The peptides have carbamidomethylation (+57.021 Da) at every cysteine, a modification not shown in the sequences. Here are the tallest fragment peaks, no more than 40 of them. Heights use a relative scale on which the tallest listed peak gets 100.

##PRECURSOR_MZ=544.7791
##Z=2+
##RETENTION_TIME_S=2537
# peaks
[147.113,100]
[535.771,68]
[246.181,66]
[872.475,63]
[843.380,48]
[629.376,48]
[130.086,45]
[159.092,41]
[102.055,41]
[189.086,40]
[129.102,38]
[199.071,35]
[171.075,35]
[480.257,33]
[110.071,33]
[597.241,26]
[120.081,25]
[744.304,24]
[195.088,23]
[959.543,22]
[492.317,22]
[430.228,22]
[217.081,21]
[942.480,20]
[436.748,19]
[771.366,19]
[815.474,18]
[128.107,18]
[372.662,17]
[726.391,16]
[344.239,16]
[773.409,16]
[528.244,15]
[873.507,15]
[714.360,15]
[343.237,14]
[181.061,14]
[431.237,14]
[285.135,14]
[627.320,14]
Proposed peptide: (ac)-SSGWHFVVK
How sure: confident
Theoretical neutral mass: 1087.5451 Da; Precursor mass error: -1.3 ppm; Share of listed intensity explained: 73%; Protein: Complement component C7 (C7, P10643); Species: Homo sapiens; Precursor neutral mass: 1087.544 Da
Peak annotations:
| m/z | ion |
|---|---|
| 102.055 | a1 |
| 110.071 | imm. H |
| 120.081 | imm. F |
| 129.102 | y1-H2O |
| 130.086 | y1-NH3 |
| 147.113 | y1 |
| 159.092 | imm. W |
| 189.086 | a2 |
| 199.071 | b2-H2O |
| 217.081 | b2 |
| 246.181 | y2 |
| 285.135 | int. HF |
| 372.662 | b6++ |
| 480.257 | y8++ |
| 492.317 | y4 |
| 535.771 | p-H2O++ |
| 597.241 | b5 |
| 629.376 | y5 |
| 744.304 | b6 |
| 843.380 | b7 |
| 872.475 | y7 |
| 942.480 | y8-NH3 |

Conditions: Taxon: Homo sapiens. Proteins were subjected to digestion with trypsin. Method used for fragmentation: HCD.